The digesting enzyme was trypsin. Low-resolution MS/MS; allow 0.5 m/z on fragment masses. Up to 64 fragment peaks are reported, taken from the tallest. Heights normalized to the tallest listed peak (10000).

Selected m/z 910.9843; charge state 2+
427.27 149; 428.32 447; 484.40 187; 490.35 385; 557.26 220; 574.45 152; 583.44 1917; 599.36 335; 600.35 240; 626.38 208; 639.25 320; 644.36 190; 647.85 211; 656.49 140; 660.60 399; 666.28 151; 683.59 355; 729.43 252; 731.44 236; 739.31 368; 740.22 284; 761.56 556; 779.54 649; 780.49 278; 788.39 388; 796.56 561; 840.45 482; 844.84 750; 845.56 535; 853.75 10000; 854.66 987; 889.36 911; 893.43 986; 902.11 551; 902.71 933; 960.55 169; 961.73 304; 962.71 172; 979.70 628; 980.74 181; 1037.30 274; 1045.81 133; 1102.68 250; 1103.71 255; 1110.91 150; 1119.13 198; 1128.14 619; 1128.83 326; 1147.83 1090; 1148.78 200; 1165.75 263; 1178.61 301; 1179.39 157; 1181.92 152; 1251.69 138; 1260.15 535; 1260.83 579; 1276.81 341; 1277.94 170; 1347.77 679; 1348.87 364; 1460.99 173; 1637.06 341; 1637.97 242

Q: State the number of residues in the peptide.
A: 16 residues in total.

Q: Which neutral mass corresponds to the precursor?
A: It comes to 1819.954 Da, via (m/z − 1.00728) × 2.

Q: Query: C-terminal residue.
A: R, arginine.

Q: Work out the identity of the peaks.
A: {"779.54": "y6", "979.70": "y8", "490.35": "y8(2+)", "1165.75": "y10", "583.44": "y10(2+)", "647.85": "y11(2+)", "683.59": "y12(2+)", "853.75": "y15(2+)", "761.56": "y6-H2O", "1147.83": "y10-H2O", "1276.81": "y11-H2O", "1347.77": "y12-H2O", "639.25": "b6-NH3", "428.32": "a4", "902.11": "prec-H2O(2+)", "780.49": "y6 isotope", "980.74": "y8 isotope", "1148.78": "y10-H2O isotope", "1277.94": "y11-H2O isotope", "1348.87": "y12-H2O isotope"}

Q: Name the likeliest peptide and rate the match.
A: DLNIAEGEAETTLLR(+10)R(+10) - 99%

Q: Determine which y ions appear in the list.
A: y6, y8, y10, y11, y12 and y15.

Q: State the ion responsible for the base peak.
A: Peak m/z 853.75 -> y15(2+): the last 15 residues (LNIAEGEAETTLLRR), charge 2+.

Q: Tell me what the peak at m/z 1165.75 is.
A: m/z 1165.75 = y10; the last 10 residues (GEAETTLLRR), charge 1+.

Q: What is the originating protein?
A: Probable glycine dehydrogenase (decarboxylating) subunit 1 (gcvPA, P64217), residues 41 to 56.